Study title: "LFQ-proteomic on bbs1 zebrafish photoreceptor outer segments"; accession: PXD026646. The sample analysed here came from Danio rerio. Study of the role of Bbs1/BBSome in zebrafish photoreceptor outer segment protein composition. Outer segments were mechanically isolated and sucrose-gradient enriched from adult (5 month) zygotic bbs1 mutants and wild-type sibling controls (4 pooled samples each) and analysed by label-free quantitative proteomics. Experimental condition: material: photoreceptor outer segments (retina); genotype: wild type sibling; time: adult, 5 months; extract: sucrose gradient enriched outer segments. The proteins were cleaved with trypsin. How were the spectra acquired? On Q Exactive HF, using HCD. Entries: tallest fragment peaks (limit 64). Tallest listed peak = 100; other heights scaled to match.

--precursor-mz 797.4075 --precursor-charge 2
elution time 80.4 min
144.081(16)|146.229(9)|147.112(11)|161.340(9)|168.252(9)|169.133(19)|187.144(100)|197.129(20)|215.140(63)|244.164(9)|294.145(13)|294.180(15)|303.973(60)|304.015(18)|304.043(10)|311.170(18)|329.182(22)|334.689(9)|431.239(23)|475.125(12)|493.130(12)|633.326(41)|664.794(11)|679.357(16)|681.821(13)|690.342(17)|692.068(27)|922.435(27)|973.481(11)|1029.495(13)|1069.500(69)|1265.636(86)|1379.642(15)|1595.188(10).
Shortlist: {"TLNPVFNETFHFK": 0.99}
PTMs: none
Share of listed intensity explained: 65%
Bonds covered: 8 of 12
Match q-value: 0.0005
Taxon: Danio rerio
Identified fragments: y1 (147.112) | a2 (187.144) | b2-H2O (197.129) | b2 (215.140) | y2 (294.180) | b3-H2O (311.170) | b3 (329.182) | y3 (431.239) | y10^2 (633.326) | y5 (679.357) | y11-NH3^2 (681.821) | y11^2 (690.342) | y7 (922.435) | y8 (1069.500) | y10 (1265.636)